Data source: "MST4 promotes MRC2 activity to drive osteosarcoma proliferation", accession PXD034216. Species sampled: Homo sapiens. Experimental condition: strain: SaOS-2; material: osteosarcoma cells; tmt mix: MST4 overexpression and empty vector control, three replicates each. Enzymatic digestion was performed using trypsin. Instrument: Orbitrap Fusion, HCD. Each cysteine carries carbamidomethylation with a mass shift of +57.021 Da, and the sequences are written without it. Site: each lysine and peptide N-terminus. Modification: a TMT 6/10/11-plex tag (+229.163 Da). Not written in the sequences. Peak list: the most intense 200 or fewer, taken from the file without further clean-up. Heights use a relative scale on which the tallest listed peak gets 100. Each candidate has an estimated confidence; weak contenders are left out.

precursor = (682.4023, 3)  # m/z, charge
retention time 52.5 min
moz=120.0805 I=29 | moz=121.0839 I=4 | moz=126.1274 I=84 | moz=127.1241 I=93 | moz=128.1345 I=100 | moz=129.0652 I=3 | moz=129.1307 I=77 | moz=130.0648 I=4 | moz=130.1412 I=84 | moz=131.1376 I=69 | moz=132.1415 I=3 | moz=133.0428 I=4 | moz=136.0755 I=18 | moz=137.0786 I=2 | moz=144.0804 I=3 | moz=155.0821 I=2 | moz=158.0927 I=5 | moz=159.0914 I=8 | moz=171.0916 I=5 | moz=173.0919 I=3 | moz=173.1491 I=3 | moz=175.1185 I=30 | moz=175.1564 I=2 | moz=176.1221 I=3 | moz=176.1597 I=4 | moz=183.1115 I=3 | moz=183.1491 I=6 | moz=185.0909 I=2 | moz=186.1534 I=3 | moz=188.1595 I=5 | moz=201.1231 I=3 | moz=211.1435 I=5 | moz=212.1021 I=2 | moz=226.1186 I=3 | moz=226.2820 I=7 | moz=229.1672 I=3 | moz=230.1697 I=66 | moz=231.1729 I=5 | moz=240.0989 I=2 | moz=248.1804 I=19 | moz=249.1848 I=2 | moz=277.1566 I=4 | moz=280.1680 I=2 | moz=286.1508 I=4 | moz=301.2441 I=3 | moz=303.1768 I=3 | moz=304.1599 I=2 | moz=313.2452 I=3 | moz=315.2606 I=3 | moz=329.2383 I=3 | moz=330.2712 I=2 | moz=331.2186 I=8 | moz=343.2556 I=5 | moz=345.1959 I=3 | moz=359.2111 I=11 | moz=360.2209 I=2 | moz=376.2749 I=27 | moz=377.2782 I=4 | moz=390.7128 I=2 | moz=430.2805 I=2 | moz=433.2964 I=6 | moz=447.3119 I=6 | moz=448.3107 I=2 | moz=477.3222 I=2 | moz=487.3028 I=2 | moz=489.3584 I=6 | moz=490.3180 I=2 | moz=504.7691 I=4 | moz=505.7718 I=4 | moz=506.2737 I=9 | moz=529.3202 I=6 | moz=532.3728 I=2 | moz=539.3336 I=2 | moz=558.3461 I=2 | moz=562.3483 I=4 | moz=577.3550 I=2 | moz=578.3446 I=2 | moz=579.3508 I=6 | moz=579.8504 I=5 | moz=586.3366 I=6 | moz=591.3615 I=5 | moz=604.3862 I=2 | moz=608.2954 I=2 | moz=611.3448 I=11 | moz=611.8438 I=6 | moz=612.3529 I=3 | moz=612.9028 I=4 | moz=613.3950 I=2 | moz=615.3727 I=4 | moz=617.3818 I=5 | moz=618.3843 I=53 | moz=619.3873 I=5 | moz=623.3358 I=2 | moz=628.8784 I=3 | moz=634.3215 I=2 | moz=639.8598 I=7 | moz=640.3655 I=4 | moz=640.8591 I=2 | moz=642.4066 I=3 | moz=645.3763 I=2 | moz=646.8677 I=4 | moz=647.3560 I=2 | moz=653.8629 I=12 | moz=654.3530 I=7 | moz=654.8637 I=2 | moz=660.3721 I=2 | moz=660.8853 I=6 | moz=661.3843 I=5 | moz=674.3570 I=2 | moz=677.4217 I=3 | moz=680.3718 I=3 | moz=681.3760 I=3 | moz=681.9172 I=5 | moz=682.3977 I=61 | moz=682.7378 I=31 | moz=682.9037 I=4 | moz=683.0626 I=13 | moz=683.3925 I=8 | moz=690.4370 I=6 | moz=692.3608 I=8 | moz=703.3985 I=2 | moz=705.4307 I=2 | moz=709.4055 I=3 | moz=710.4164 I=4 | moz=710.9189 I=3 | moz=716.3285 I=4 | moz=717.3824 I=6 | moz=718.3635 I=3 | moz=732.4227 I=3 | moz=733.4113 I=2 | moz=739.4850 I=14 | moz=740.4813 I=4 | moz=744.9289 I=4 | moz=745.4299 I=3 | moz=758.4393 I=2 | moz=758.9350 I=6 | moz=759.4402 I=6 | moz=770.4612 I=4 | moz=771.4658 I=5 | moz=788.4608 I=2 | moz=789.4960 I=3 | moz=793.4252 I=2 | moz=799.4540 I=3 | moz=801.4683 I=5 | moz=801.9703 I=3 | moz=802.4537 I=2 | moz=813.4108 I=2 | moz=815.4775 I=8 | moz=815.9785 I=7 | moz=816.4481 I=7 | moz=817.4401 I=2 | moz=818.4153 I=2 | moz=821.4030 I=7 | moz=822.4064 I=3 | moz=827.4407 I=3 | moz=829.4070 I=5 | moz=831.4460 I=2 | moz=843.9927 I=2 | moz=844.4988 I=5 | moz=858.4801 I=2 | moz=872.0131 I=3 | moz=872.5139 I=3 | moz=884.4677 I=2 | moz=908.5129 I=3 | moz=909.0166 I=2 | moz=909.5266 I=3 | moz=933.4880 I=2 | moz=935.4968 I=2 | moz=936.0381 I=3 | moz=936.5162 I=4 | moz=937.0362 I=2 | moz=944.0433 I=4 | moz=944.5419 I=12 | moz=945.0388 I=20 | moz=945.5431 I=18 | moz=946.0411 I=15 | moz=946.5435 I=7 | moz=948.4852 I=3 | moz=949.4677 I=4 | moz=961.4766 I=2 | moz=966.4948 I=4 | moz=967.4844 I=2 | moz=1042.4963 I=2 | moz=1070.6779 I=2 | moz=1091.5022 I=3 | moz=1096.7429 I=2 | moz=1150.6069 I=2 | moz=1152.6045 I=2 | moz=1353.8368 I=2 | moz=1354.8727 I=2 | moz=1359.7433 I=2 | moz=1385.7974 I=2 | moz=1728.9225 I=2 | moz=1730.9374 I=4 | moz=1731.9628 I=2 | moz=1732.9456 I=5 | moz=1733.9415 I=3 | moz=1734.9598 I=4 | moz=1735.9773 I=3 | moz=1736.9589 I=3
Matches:
- EFWEQKPLLIQR, near certain
Elemental formula: C91[13C]8H155N21[15N]2O23 | Calculated monoisotopic mass: 2044.1875 Da | Matched intensity: 56% | Cleavages seen: 10 of 11 | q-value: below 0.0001 | Protein: Ribosomal oxygenase 2 (RIOX2, Q8IUF8) | Residues: 57-68 | Protein's organism: Homo sapiens
Assigned peaks: 120.0805 [Imm-F], 121.0839 [Imm-F isotope], 126.1274 [reporter ion], 127.1241 [reporter ion], 128.1345 [reporter ion], 129.1307 [reporter ion], 130.1412 [reporter ion], 131.1376 [reporter ion], 132.1415 [reporter ion isotope], 158.0927 [y1-NH3], 159.0914 [Imm-W], 175.1185 [y1], 176.1221 [y1 isotope], 230.1697 [whole tag], 231.1729 [whole tag isotope], 286.1508 [y2-NH3], 303.1768 [y2], 331.2186 [a1], 359.2111 [b1], 506.2737 [b2], 604.3862 [y8-NH3 2+], 612.9028 [y8 2+], 653.8629 [b6 2+], 674.3570 [b3-H2O], 677.4217 [y9 2+], 682.3977 [parent 3+], 682.7378 [parent 3+ isotope], 692.3608 [b3], 739.4850 [y6], 758.9350 [b8 2+], 759.4402 [b8 2+ isotope], 770.4612 [y10 2+], 815.4775 [b9 2+], 815.9785 [b9 2+ isotope], 821.4030 [b4], 822.4064 [b4 isotope], 843.9927 [y11 2+], 872.0131 [b10 2+], 872.5139 [b10 2+ isotope], 936.0381 [b11 2+], 949.4677 [b5], 1096.7429 [y7], 1353.8368 [y9]